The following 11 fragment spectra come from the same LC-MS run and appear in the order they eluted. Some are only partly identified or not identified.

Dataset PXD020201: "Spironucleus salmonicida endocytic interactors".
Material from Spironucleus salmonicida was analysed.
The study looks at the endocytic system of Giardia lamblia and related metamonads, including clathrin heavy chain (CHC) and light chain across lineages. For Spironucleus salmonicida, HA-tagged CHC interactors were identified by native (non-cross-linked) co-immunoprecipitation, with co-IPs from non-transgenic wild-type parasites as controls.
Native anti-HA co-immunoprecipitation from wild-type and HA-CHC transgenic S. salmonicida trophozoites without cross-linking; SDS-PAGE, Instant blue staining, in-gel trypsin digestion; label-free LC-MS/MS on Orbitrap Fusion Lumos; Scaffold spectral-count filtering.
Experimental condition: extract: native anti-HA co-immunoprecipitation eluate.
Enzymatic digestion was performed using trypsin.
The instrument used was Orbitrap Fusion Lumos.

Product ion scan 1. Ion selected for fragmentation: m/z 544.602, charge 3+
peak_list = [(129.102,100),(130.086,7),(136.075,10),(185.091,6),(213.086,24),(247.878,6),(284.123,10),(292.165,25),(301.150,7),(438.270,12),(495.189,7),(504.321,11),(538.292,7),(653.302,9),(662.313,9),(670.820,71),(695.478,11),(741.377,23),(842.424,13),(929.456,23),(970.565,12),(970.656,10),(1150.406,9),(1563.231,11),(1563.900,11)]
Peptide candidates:
1. YKPDAQSTTSDYKK	90%
Theoretical neutral mass: 1630.7839 Da
Bond coverage: 5 of 13
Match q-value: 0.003
Fragment ions: 129.102: y1-H2O, 130.086: y1-NH3, 136.075: immonium Y, 185.091: int. PD-CO, 213.086: int. PD, 284.123: int. PDA, 292.165: b2, 438.270: y3, 670.820: y12²⁺, 741.377: y6, 842.424: y7, 929.456: y8

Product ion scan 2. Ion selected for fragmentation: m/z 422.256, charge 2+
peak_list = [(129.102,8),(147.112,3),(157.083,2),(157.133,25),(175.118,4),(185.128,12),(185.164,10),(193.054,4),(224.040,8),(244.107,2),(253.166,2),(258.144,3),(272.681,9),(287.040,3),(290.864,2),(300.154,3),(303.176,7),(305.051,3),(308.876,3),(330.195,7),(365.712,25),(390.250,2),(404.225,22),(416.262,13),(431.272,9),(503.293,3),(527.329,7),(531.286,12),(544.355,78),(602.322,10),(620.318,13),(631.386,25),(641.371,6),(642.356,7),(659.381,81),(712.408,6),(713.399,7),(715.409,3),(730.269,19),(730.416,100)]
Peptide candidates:
1. IADLRQK	85%
Theoretical neutral mass: 842.4974 Da
Bond coverage: 5 of 6
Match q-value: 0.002
Fragment ions: 129.102: y1-H2O, 147.112: y1, 157.133: a2, 185.128: b2, 258.144: y2-NH3, 272.681: y4²⁺, 300.154: b3, 330.195: y5²⁺, 365.712: y6²⁺, 431.272: y3, 527.329: y4-NH3, 544.355: y4, 641.371: y5-H2O, 642.356: y5-NH3, 659.381: y5, 712.408: y6-H2O, 730.416: y6

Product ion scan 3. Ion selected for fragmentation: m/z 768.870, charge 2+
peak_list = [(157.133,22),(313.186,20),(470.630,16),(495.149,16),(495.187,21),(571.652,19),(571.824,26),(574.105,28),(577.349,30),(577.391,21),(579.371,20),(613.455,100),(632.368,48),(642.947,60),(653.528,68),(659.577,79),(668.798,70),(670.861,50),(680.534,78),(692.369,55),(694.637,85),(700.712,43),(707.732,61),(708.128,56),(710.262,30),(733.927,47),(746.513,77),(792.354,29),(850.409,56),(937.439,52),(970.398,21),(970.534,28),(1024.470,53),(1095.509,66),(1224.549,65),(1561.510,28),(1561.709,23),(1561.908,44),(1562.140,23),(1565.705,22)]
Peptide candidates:
1. AIQEASSGEMTREK	90%
Theoretical neutral mass: 1535.7250 Da
Bond coverage: 5 of 13
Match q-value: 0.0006
Fragment ions: 157.133: a2, 313.186: b3, 850.409: y7, 937.439: y8, 1024.470: y9, 1095.509: y10, 1224.549: y11

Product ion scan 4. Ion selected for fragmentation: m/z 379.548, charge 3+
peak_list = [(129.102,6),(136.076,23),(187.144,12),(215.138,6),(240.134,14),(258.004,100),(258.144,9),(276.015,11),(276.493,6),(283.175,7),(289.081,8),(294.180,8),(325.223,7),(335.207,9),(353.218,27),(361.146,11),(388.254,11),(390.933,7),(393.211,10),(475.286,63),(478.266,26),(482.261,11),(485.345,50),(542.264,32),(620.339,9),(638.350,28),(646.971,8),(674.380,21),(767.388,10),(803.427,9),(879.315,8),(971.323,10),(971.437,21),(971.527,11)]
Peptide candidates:
1. QKLEYSLQK	98%
Theoretical neutral mass: 1135.6237 Da
Bond coverage: 4 of 8
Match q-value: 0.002
Fragment ions: 129.102: y1-H2O, 136.076: immonium Y, 240.134: b2-NH3, 258.144: y2-NH3, 353.218: b3-NH3, 388.254: y3, 475.286: y4, 482.261: b4-NH3, 620.339: y5-H2O, 638.350: y5, 767.388: y6

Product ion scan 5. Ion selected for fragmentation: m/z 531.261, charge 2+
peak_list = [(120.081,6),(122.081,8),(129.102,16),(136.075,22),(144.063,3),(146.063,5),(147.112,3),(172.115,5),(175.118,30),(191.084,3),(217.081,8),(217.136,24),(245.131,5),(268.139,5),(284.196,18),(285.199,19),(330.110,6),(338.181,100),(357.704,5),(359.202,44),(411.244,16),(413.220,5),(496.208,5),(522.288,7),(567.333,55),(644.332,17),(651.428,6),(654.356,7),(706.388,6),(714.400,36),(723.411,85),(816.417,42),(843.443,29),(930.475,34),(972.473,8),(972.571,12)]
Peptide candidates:
1. MSEFGVVHR	95%
Theoretical neutral mass: 1060.5124 Da
Bond coverage: 6 of 8
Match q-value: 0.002
Fragment ions: 120.081: immonium F, 175.118: y1, 191.084: a2, 330.110: b3-H2O, 357.704: y6²⁺, 411.244: y3, 413.220: y7-H2O²⁺, 567.333: y5, 714.400: y6, 843.443: y7, 930.475: y8

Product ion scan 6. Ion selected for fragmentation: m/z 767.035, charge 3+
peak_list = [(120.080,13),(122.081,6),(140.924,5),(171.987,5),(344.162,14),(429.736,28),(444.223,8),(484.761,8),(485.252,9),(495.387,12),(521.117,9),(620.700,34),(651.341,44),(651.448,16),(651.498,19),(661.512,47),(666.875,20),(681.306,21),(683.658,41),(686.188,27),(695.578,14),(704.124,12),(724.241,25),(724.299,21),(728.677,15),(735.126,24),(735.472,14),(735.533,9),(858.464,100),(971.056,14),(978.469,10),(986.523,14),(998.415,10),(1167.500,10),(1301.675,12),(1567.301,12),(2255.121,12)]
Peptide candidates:
1. M[+15.9949]PVYTSSTDPAFQPDITKER	60%
Fragment ions: 120.080: immonium F, 344.162: b3, 429.736: y7²⁺, 444.223: int. PAFQ, 484.761: y8-H2O²⁺, 485.252: y8-NH3²⁺, 651.341: y11²⁺, 858.464: y7, 978.469: y17²⁺, 986.523: y8, 998.415: b9, 1301.675: y11

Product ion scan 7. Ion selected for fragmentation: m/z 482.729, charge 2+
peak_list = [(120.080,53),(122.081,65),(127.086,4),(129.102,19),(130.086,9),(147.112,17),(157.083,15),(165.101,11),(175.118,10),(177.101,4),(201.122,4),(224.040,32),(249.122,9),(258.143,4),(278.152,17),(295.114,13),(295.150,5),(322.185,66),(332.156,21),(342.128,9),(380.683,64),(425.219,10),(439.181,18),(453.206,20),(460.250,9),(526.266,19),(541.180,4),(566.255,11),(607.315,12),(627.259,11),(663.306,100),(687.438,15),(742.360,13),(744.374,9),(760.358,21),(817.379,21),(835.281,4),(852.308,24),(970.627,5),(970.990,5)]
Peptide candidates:
1. FGPPEDFR	98%
Theoretical neutral mass: 963.4450 Da
Bond coverage: 6 of 7
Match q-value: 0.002
Fragment ions: 120.080: immonium F, 175.118: y1, 177.101: a2, 322.185: y2, 332.156: y5²⁺, 342.128: int. PED, 380.683: y6²⁺, 439.181: int. PPED, 566.255: y4, 663.306: y5, 760.358: y6, 817.379: y7

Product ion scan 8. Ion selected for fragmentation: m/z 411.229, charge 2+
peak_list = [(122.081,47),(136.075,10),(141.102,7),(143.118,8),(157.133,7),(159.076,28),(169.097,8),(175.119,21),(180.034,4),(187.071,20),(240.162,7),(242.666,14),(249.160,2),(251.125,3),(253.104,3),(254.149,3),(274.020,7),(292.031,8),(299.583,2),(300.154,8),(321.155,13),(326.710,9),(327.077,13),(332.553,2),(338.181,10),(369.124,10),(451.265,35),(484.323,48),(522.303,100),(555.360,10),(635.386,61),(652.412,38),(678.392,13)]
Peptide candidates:
1. DALALYR	90%
Theoretical neutral mass: 820.4443 Da
Bond coverage: 5 of 6
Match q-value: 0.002
Fragment ions: 136.075: immonium Y, 159.076: a2, 175.119: y1, 187.071: b2, 300.154: b3, 321.155: y2-NH3, 338.181: y2, 451.265: y3, 522.303: y4, 635.386: y5

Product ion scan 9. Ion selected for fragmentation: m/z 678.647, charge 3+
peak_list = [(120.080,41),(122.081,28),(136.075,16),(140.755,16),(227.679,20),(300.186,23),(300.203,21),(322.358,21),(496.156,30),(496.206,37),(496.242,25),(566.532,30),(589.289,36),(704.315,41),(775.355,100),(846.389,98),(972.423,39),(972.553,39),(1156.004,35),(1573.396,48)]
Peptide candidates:
1. TFYM[+15.9949]QAPSVFAADGQDAAK	60%
Fragment ions: 120.080: immonium F, 136.075: immonium Y, 589.289: y6, 704.315: y7, 775.355: y8, 846.389: y9

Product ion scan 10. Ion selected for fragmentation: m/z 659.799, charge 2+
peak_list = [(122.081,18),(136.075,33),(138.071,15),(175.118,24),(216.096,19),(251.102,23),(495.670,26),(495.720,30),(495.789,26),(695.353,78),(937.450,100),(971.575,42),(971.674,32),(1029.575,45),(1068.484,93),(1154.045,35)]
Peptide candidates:
1. YSMNQFELMR	90%
Theoretical neutral mass: 1317.5846 Da
Bond coverage: 4 of 9
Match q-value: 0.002
Fragment ions: 136.075: immonium Y, 175.118: y1, 251.102: b2, 695.353: y5, 937.450: y7, 1068.484: y8

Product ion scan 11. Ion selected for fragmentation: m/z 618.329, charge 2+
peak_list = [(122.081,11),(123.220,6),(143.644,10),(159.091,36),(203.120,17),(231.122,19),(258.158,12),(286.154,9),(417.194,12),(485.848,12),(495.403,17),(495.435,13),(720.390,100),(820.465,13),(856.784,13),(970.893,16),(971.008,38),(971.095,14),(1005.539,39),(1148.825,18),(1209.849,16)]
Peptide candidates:
1. MVWVPEFLSK	90%
Theoretical neutral mass: 1234.6420 Da
Bond coverage: 3 of 9
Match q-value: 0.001
Fragment ions: 159.091: immonium W, 203.120: a2, 258.158: int. VW-CO, 286.154: int. VW, 417.194: b3, 720.390: y6, 1005.539: y8